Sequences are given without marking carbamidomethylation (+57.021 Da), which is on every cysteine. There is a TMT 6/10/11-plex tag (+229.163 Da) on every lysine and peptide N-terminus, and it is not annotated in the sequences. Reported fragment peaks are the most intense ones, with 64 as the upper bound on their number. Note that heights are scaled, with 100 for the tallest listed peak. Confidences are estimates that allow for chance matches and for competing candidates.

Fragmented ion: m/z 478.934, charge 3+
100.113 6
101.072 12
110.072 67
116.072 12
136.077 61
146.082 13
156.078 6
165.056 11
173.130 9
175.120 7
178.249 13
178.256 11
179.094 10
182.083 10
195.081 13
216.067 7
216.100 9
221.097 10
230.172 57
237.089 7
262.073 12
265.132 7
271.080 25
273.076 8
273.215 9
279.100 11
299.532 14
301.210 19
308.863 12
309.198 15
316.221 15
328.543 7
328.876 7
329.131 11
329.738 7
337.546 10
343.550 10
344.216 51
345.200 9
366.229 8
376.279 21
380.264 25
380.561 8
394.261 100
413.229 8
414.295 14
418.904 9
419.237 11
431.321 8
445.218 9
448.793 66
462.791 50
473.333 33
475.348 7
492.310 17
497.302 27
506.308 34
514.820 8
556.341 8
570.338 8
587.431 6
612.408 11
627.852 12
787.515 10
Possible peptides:
  KAEHSQNY | very strong, 99%
Modified residues: only the fixed ones | Chemical formula: C57[13C]8H101N15[15N]2O19 | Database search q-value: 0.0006 | Protein: PEP-utilising protein mobile region (Dhaf_4241, B8FUH8) | Residues: 396-403 | Protein's organism: Desulfitobacterium hafniense | Precursor neutral mass: 1433.780 Da
Assignments: 394.26 b3++, 110.07 imm(H), 136.08 imm(Y), 230.17 intact tag, 462.79 b4++, 506.31 b5++, 497.30 b5-H2O++, 101.07 imm(Q), 279.10 y2-NH3, 182.08 y1, 787.52 b3, 570.34 b6++, 329.74 b2++, 587.43 b1

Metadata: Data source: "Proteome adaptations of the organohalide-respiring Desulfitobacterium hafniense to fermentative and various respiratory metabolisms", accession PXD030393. Organism: Desulfitobacterium hafniense DCB-2. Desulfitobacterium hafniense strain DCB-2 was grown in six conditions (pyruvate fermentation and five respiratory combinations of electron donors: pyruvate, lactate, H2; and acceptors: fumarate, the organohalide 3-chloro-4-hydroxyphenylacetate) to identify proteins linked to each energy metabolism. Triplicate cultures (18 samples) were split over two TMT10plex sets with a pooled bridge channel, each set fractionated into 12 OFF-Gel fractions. Sample conditions: strain: DCB-2; material: cells; extract: OFF-Gel peptide fraction; fraction: 09. The protease used was trypsin. Instrument: Orbitrap Fusion Lumos, HCD.